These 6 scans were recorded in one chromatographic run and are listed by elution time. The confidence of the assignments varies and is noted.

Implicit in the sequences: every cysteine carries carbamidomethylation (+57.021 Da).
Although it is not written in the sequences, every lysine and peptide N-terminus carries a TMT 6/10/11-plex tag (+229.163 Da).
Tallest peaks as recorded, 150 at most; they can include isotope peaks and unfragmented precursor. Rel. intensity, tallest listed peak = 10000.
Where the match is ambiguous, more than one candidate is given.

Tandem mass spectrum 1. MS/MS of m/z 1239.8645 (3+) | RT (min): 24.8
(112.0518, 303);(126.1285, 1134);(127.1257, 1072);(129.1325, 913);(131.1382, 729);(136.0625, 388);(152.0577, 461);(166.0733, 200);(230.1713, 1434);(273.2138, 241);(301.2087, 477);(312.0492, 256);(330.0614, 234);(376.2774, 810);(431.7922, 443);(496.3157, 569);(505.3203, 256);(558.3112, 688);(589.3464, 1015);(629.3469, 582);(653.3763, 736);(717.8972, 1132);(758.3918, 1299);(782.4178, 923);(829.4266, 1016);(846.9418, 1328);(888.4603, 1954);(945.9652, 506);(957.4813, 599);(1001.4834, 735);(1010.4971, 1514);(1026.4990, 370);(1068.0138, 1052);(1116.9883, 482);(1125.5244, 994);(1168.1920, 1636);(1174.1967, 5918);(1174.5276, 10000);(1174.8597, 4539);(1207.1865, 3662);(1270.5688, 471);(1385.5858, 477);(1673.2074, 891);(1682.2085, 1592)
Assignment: AQEAEAQS(+79.97)EDDDEDT(+79.97)EEEQGEEKEK with an M+2 precursor [0.90]
Fragment matches:
ion	m/z
y11-H3PO4^2+	888.4603
y13-H3PO4^2+	1010.4971
cleaved tag	230.1713
y10^2+	846.9418
b5	758.3918
tag reporter	126.1285
y8^2+	717.8972
tag reporter	127.1257
y14-H3PO4^2+	1068.0138
b6	829.4266
y6^2+	589.3464
y15-H3PO4^2+	1125.5244
y9^2+	782.4178
tag reporter	129.1325
y1	376.2774
y7^2+	653.3763
tag reporter	131.1382
b3	558.3112
b7	957.4813
b4	629.3469
y4^2+	496.3157
y12-H3PO4^2+	945.9652
y14^2+	1116.9883
b1	301.2087
b10-H3PO4	1270.5688
y3^2+	431.7922
b8-H3PO4	1026.4990
y2	505.3203
a1	273.2138

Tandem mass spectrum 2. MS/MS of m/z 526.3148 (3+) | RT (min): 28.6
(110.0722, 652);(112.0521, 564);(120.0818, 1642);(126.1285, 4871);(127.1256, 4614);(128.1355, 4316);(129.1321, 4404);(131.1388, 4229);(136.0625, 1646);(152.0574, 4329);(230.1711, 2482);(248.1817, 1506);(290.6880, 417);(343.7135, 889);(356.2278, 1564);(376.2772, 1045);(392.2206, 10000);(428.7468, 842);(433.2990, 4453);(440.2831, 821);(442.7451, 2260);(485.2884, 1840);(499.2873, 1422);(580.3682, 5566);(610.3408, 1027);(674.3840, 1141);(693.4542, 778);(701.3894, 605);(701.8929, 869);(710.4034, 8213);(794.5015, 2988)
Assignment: ARPGGDTIFGK [0.99]
Fragment matches:
ion	m/z
b6^2+	392.2206
y3	580.3682
tag reporter	126.1285
tag reporter	127.1256
y2	433.2990
tag reporter	129.1321
tag reporter	128.1355
tag reporter	131.1388
y5	794.5015
cleaved tag	230.1711
b7^2+	442.7451
F immonium	120.0818
b8^2+	499.2873
y1	376.2772
b2-NH3	440.2831
y4	693.4542
y3^2+	290.6880

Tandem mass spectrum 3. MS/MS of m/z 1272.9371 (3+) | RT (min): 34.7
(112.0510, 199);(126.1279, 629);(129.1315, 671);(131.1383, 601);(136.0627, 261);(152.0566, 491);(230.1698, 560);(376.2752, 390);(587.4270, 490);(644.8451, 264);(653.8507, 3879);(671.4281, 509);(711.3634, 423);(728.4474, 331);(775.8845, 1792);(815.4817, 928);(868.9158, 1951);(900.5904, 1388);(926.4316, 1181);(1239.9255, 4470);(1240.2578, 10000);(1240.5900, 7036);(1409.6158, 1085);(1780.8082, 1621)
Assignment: KVVDYS(+79.97)QFQESDDADEDYGRDSGPPTK with an M+1 precursor [0.55]; KVVDYSQFQES(+79.97)DDADEDYGRDSGPPTK with an M+1 precursor [0.35]
Fragment matches for the first candidate:
ion	m/z
y10^2+	653.8507
y14^2+	868.9158
y12^2+	775.8845
b4	900.5904
y15^2+	926.4316
y23-H3PO4^2+	1409.6158
y6	815.4817
tag reporter	129.1315
tag reporter	126.1279
tag reporter	131.1383
cleaved tag	230.1698
y4	671.4281
b1	587.4270
y11^2+	711.3634
y1	376.2752
y5	728.4474
y10-H2O^2+	644.8451

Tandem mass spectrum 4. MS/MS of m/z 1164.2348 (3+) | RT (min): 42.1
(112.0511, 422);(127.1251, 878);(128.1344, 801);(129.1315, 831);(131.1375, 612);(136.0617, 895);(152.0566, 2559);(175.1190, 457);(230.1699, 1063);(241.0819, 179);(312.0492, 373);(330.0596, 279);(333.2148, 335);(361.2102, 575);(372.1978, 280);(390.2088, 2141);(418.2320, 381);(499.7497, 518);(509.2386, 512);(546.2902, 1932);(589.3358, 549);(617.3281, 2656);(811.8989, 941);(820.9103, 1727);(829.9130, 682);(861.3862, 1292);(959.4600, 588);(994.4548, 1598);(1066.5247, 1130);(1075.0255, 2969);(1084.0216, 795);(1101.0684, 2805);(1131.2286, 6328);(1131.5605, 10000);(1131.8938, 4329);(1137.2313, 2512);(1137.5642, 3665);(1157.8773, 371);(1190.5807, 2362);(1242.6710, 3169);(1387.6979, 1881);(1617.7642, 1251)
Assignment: MGQAPSQSLLPPAQDQPRS(+79.97)PVPSAFSDQSR with an M+2 precursor [0.90]
Fragment matches:
ion	m/z
b10	1242.6710
y20-H3PO4^2+	1075.0255
b19-H3PO4^2+	1101.0684
b4	617.3281
y11	1190.5807
y3	390.2088
b3	546.2902
y26-H3PO4^2+	1387.6979
y15-H3PO4^2+	820.9103
y9	994.4548
y15-NH3^2+	861.3862
cleaved tag	230.1699
tag reporter	127.1251
tag reporter	129.1315
tag reporter	128.1344
tag reporter	131.1375
b1	361.2102
a4	589.3358
internal-PPAQD	509.2386
y1	175.1190
b2	418.2320
a1	333.2148
y3-H2O	372.1978

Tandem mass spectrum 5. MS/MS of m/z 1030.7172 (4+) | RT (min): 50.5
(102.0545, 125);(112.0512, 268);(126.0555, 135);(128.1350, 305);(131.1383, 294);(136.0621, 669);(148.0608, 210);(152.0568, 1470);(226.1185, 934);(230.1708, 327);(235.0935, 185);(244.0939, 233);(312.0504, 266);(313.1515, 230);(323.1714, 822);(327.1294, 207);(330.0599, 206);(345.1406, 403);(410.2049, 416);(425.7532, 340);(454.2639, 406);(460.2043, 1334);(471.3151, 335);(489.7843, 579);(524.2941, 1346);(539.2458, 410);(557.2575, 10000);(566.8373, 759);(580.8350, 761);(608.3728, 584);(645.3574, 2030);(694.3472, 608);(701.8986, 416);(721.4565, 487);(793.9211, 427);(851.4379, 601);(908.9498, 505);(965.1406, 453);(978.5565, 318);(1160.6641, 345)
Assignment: QLHLEGAS(+79.97)LELSDDDTESKTS(+79.97)DVNETQPPQSE with an M+2 precursor [0.25]; QLHLEGAS(+79.97)LELSDDDTES(+79.97)KTSDVNETQPPQSE with an M+2 precursor [0.20]; QLHLEGAS(+79.97)LELS(+79.97)DDDTESKTSDVNETQPPQSE with an M+2 precursor [0.20]; QLHLEGAS(+79.97)LELSDDDT(+79.97)ESKTSDVNETQPPQSE with an M+2 precursor [0.10]
Fragment matches for the first candidate:
ion	m/z
y5	557.2575
b10-H3PO4^2+	645.3574
b8-H3PO4^2+	524.2941
y4	460.2043
internal-QP	226.1185
internal-QPP	323.1714
b9-H3PO4^2+	580.8350
b10^2+	694.3472
b3	608.3728
b7^2+	489.7843
b4	721.4565
internal-PPQS	410.2049
b11-H3PO4^2+	701.8986
y5-H2O	539.2458
b6^2+	454.2639
y3-H2O	345.1406
b9-H3PO4	1160.6641
b5^2+	425.7532
b2	471.3151
cleaved tag	230.1708
b7	978.5565
tag reporter	128.1350
tag reporter	131.1383
internal-NE	244.0939
internal-PQS	313.1515
y1	148.0608
y2	235.0935
E immonium	102.0545

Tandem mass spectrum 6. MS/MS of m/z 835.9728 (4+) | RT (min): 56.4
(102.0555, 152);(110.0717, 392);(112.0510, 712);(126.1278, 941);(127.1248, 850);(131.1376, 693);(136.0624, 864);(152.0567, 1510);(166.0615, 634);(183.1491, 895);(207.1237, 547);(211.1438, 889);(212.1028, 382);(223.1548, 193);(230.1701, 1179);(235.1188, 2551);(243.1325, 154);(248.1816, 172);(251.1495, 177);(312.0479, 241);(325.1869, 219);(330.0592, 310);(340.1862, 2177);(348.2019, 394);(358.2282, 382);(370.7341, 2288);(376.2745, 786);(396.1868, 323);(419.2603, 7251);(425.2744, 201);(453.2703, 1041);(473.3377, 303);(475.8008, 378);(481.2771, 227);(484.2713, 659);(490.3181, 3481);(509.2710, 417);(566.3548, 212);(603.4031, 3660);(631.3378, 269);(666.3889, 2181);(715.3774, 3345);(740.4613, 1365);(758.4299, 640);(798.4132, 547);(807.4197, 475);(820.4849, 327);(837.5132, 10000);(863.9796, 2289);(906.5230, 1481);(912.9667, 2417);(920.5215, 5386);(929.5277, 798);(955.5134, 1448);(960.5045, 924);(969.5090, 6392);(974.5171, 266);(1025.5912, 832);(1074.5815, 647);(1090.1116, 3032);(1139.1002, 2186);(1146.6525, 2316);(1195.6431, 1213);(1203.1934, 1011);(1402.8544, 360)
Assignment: QGS(+79.97)FTIEKPSPNIPIELIPHINK with an M+1 precursor [0.80]; QGSFT(+79.97)IEKPSPNIPIELIPHINK with an M+1 precursor [0.15]
Fragment matches for the first candidate:
ion	m/z
y5^2+	419.2603
b13^2+	969.5090
b13-H3PO4^2+	920.5215
y3	603.4031
y2	490.3181
b8^2+	715.3774
b16-H3PO4^2+	1090.1116
internal-PH	235.1188
b12^2+	912.9667
b17-H3PO4^2+	1146.6525
b12-H3PO4^2+	863.9796
y4^2+	370.7341
b16^2+	1139.1002
b8-H3PO4^2+	666.3889
internal-PIE	340.1862
y4	740.4613
b17^2+	1195.6431
cleaved tag	230.1701
internal-IPIE	453.2703
b18-H3PO4^2+	1203.1934
tag reporter	126.1278
b13-H2O^2+	960.5045
internal-IP-CO	183.1491
internal-IP	211.1438
tag reporter	127.1248
b15-H3PO4^2+	1025.5912
y1	376.2745
tag reporter	131.1376
b3-H3PO4	484.2713
b15^2+	1074.5815
b10-H3PO4^2+	758.4299
b10-H2O^2+	798.4132
internal-PH-CO	207.1237
b10^2+	807.4197
internal-PSPNI	509.2710
internal-IPH	348.2019
H immonium	110.0717
internal-PN	212.1028
b1	358.2282
y6^2+	475.8008
y10	1402.8544
y5-NH3	820.4849
internal-PSPN	396.1868
b4-H3PO4	631.3378
b7-H3PO4	974.5171
internal-PNI	325.1869
internal-PIELI	566.3548
internal-HI-CO	223.1548
internal-HI	251.1495
internal-IE	243.1325
E immonium	102.0555

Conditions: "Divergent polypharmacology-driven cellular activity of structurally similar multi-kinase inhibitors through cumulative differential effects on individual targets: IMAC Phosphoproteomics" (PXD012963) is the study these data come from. The sample originates from Homo sapiens. The study compares two structurally related multi-kinase inhibitors, foretinib and cabozantinib, in lung cancer cells to explain their different anticancer activity. This dataset holds IMAC phosphoproteomics of H1155 cells treated with either drug or DMSO in duplicate, with all six samples combined in one TMT 6-plex pool and split into fractions. For digestion, trypsin was used. The spectra were recorded on Q Exactive.